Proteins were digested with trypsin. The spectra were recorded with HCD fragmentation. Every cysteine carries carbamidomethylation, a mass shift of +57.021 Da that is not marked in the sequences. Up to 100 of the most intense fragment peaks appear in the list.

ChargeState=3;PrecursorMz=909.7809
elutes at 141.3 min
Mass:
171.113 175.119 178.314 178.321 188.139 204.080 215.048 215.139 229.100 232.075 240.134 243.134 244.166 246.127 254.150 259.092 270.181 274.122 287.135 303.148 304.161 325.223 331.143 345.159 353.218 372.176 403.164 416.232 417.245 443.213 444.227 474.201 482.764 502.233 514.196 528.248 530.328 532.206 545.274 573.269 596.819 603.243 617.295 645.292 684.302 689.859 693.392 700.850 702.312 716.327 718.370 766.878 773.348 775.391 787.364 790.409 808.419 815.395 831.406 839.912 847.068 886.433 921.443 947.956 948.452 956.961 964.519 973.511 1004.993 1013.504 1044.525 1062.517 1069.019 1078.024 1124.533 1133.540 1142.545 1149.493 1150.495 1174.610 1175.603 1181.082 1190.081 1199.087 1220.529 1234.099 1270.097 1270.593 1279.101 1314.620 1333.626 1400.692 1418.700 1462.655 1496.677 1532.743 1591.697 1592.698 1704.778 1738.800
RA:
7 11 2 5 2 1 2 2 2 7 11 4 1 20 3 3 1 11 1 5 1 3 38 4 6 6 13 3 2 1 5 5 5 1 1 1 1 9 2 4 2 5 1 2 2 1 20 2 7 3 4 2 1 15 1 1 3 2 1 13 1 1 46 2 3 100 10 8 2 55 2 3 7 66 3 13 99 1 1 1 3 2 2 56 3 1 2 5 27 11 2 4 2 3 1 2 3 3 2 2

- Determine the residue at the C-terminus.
  Arginine, R.

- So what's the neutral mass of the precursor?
  Multiplying (m/z − 1.00728) by 3 gives a neutral mass of 2726.321 Da.

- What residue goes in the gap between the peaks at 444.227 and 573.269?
  That is a gap of 129.042, so it matches glutamate (E) (residue mass 129.043).

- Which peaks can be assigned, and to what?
  m/z 171.11: b2
m/z 175.12: y1
m/z 204.08: internal-AC-28
m/z 215.14: internal-LE-28
m/z 232.08: internal-AC
m/z 243.13: internal-LE
m/z 246.13: internal-CL-28
m/z 259.09: internal-EE
m/z 274.12: internal-CL
m/z 287.14: y2-17
m/z 303.15: a3
m/z 304.16: y2
m/z 331.14: b3
m/z 345.16: internal-ACL
m/z 372.18: internal-LEE
m/z 403.16: internal-CLE
m/z 416.23: a4
m/z 417.25: y3
m/z 443.21: internal-EEIA
m/z 444.23: b4
m/z 474.20: internal-ACLE
m/z 482.76: y7^2
m/z 530.33: y4
m/z 532.21: internal-CLEE
m/z 545.27: a5
m/z 573.27: b5
m/z 596.82: y9^2
m/z 684.30: b6-18
m/z 689.86: y10^2
m/z 693.39: y5
m/z 702.31: b6
m/z 718.37: y11^2
m/z 766.88: y12-17^2
m/z 775.39: y12^2
m/z 790.41: y6-18
m/z 808.42: y6
m/z 815.40: b7
m/z 831.41: y13-17^2
m/z 839.91: y13^2
m/z 886.43: b8
m/z 921.44: y14^2
m/z 947.96: y15-18^2
m/z 948.45: y15-17^2
m/z 956.96: y15^2
m/z 964.52: y7
m/z 1004.99: y16-17^2
m/z 1013.50: y16^2
m/z 1062.52: y8-17
m/z 1069.02: y17-18^2
m/z 1078.02: y17^2
m/z 1133.54: y18-18^2
m/z 1142.55: y18^2
m/z 1174.61: y9-18
m/z 1175.60: y9-17
m/z 1190.08: y19-18^2
m/z 1199.09: y19^2
m/z 1270.10: y20-18^2
m/z 1270.59: y20-17^2
m/z 1279.10: y20^2
m/z 1314.62: y21^2
m/z 1418.70: y11-17
m/z 1532.74: y12-17

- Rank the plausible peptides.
  VACLEEIAYENGWIDRDYLLER
Confidence in the match: 90%

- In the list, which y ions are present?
  y1, y2, y3, y4, y5, y6, y7, y9, y10, y11, y12, y13, y14, y15, y16, y17, y18, y19, y20 and y21.